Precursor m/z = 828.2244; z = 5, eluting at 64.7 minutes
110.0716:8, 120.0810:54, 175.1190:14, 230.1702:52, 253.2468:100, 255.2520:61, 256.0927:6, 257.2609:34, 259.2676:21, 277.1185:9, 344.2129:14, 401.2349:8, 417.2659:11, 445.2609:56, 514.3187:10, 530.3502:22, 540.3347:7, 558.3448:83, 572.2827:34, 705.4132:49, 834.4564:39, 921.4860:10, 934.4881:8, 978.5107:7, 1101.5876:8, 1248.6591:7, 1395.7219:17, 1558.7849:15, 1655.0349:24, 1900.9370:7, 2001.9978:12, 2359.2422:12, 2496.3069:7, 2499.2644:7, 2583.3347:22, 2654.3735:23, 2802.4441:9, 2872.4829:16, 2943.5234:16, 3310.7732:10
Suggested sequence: [+229.1629]-NTIFESGTDAAFASHK[+229.1629]TNEVYFFK[+229.1629]GDYYAR
Chance of being right: 0.99
Lower-ranked matches: none
PTMs: a TMT 6/10/11-plex tag on the N-terminus, a TMT 6/10/11-plex tag on K16 and a TMT 6/10/11-plex tag on K24
Elemental formula: C182[13C]12H281N42[15N]3O55
Monoisotopic mass: 4136.0888 Da
Backbone bonds with an ion: 22 of 29
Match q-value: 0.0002
Neutral mass: 4136.086 Da
What each peak is:
ion	m/z
immonium H	110.0716
immonium F	120.0810
y1	175.1190
cleaved tag	230.1702
internal-FE	277.1185
b1	344.2129
a2	417.2659
b2	445.2609
a3	530.3502
b3-H2O	540.3347
b3	558.3448
y4	572.2827
b4	705.4132
b5	834.4564
b6	921.4860
y19(3+)	934.4881
b7	978.5107
y7	1101.5876
y8	1248.6591
y9	1395.7219
y10	1558.7849
y13	1900.9370
y14	2001.9978
y15	2359.2422
y16	2496.3069
y17	2583.3347
y18	2654.3735
y20	2872.4829
y21	2943.5234

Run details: Taxon: Lathyrus oleraceus subsp. oleraceus. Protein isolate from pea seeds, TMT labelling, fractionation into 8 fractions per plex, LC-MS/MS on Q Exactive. Recorded for this sample: material: seed protein isolate. Digestion enzyme: trypsin. Spectra from Q Exactive.